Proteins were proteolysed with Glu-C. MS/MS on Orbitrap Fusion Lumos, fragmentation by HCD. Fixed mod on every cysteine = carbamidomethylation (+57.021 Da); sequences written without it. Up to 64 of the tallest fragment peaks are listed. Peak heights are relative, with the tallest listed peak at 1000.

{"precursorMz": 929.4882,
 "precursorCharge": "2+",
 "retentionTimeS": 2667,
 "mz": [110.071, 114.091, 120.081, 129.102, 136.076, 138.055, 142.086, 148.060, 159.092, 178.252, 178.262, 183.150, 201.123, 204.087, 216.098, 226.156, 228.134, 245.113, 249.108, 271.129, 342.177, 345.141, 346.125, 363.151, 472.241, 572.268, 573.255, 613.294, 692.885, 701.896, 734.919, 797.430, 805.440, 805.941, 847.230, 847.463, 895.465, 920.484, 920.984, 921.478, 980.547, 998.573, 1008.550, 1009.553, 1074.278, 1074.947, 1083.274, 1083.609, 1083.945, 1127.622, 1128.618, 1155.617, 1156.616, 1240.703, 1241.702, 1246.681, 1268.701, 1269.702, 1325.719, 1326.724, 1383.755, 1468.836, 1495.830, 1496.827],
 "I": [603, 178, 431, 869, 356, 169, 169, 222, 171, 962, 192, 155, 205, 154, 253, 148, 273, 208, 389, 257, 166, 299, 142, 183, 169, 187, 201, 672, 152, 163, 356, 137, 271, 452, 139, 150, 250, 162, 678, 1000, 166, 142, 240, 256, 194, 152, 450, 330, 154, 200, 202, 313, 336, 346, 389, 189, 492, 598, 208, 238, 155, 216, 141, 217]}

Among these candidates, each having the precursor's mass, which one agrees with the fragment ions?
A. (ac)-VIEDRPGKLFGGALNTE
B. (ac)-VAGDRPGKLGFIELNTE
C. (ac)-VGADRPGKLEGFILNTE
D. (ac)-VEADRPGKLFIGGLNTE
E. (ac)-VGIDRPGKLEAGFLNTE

D.

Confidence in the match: 0.99
Peak labels: 921.48 = prec-NH3^2 M+1 | 920.98 = prec-NH3^2 | 613.29 = b5 | 1269.70 = b11 M+1 | 1268.70 = b11 | 805.94 = b15^2 M+1 | 120.08 = F immonium | 249.11 = y2 | 1241.70 = a11 M+1 | 1240.70 = a11 | 1156.62 = b10 M+1 | 1155.62 = b10 | 345.14 = y3-H2O | 228.13 = int. IGG | 805.44 = b15^2 | 271.13 = b2 | 1009.55 = b9 M+1 | 895.47 = b8 | 1008.55 = b9 | 1326.72 = b12 M+1 | 148.06 = y1 | 1496.83 = b14 M+1 | 1325.72 = b12 | 1128.62 = a10 M+1 | 573.26 = y6-NH3 | 1127.62 = a10 | 572.27 = y6-H2O | 363.15 = y3 | 114.09 = a1 | 142.09 = b1 | 980.55 = a9 | 342.18 = int. GGLN | 920.48 = prec-H2O^2 | 692.89 = y13-NH3^2 | 346.13 = y3-NH3 | 1495.83 = b14